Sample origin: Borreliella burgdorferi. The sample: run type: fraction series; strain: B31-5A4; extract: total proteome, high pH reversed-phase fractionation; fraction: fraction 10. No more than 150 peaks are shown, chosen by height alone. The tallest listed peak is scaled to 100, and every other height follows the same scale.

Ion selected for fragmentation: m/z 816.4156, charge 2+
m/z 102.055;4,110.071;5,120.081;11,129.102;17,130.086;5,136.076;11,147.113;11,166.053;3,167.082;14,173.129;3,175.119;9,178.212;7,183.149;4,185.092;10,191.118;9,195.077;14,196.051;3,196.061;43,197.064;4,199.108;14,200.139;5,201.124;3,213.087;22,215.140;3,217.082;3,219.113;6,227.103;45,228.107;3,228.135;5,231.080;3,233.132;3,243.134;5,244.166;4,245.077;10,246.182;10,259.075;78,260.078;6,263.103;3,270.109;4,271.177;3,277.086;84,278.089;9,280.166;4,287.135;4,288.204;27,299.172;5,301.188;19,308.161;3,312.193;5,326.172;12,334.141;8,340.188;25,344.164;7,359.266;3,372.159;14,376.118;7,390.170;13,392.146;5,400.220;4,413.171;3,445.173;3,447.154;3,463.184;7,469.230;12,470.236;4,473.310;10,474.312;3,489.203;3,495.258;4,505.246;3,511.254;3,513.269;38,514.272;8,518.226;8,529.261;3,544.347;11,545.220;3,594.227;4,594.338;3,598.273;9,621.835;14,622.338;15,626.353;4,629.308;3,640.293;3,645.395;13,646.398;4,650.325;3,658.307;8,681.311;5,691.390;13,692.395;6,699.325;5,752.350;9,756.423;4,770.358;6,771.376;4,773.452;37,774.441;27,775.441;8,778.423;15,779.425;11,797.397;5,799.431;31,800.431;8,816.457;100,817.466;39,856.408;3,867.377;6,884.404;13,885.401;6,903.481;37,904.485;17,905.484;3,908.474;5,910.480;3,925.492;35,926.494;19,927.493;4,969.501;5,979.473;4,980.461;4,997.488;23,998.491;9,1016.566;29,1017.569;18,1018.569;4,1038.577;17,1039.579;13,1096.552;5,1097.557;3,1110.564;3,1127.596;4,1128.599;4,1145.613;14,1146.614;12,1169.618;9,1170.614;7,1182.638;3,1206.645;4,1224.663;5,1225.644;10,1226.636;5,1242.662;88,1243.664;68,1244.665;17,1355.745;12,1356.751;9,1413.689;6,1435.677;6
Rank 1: EM[Oxidation]LPEIEETANLVK (near certain)
PTMs: oxidation on M2
Labelled peaks: 102.055 = a1; 129.102 = y1-H2O; 130.086 = y1-NH3; 147.113 = y1; 213.087 = b2-CH4SO; 246.182 = y2; 259.075 = b2-H2O; 260.078 = b2-H2O M+1; 277.086 = b2; 278.089 = b2 M+1; 287.135 = int. TAN; 299.172 = int. ANL; 326.172 = b3-CH4SO; 340.188 = int. LPE; 359.266 = y3; 372.159 = b3-H2O; 390.170 = b3; 400.220 = int. TANL; 469.230 = int. PEIE; 470.236 = int. PEIE M+1; 473.310 = y4; 474.312 = y4 M+1; 544.347 = y5; 598.273 = int. PEIEE; 621.835 = y11²⁺; 622.338 = y11²⁺ M+1; 645.395 = y6; 646.398 = y6 M+1; 699.325 = int. PEIEET; 756.423 = y7-H2O; 774.441 = y7; 775.441 = y7 M+1; 903.481 = y8; 904.485 = y8 M+1; 905.484 = y8 M+2; 1016.566 = y9; 1017.569 = y9 M+1; 1018.569 = y9 M+2; 1127.596 = y10-H2O; 1128.599 = y10-H2O M+1; 1145.613 = y10; 1146.614 = y10 M+1; 1225.644 = y11-NH3; 1226.636 = y11-NH3 M+1; 1242.662 = y11; 1243.664 = y11 M+1; 1244.665 = y11 M+2; 1355.745 = y12; 1356.751 = y12 M+1